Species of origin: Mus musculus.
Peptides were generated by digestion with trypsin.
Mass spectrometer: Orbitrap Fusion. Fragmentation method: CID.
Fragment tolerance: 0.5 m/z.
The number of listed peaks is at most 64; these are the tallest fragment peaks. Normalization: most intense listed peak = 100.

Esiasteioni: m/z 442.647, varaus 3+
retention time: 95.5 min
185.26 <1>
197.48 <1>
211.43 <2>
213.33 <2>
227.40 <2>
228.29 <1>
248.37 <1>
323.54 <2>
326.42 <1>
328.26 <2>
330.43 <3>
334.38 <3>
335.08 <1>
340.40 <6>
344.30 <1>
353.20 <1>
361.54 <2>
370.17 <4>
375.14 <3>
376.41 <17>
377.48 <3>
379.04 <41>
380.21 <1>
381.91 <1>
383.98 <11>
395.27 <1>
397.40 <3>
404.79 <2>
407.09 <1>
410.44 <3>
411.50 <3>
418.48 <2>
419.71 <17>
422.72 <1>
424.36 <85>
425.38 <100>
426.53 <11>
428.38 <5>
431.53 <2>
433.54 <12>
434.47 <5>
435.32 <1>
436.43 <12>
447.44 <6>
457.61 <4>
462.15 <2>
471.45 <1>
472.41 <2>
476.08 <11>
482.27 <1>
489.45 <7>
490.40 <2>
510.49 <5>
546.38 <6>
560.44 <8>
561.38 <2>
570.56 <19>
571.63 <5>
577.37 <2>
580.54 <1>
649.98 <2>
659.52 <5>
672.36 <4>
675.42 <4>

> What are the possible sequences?
VK(+229.16)IPVAIK(+229.16) 95%

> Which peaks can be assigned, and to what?
y4^2 330.43, b4^2 334.38, y1 376.41, y1 M+1 377.48, y5^2 379.04, b5^2 383.98, b6^2 419.71, b7^2 476.08, y2 489.45, y2 M+1 490.40, y3 560.44, y3 M+1 561.38, b3 570.56, b3 M+1 571.63, y4 659.52

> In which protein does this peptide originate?
Epidermal growth factor receptor (Egfr, Q01279), residues 740 to 747; it is shared, with other genes numbering 2.